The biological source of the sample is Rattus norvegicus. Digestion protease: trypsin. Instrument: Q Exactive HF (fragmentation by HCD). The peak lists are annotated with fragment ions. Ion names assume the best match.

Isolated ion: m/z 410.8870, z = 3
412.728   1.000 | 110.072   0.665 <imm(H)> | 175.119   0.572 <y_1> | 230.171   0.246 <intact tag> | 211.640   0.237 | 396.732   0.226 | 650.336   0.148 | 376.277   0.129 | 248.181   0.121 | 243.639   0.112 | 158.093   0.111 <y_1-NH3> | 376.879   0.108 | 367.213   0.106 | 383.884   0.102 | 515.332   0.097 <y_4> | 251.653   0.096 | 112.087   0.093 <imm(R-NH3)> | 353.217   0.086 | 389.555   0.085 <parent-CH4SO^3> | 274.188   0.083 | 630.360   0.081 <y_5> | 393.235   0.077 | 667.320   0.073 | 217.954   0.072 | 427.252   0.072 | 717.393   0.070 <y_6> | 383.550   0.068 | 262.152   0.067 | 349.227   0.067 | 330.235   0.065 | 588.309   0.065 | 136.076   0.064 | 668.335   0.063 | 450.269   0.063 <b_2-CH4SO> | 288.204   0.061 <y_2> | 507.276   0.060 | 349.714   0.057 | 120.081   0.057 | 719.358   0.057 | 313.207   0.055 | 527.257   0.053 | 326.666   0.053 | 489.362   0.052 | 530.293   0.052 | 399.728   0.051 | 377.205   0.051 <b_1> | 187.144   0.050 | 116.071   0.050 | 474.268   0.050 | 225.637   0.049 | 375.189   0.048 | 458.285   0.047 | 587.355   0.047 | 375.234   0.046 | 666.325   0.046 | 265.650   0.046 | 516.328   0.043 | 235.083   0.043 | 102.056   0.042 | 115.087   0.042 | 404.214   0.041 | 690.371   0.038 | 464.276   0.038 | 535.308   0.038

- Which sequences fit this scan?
  (tmt)-M(ox)HSDNLLR - secure, 99%

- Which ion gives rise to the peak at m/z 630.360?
  The peak at m/z 630.360 is assigned to y_5, which represents the last 5 residues (DNLLR), charge 1+.

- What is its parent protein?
  RCG58870, isoform CRA_b (Pknox2, A6KRM3), residues 170 to 177.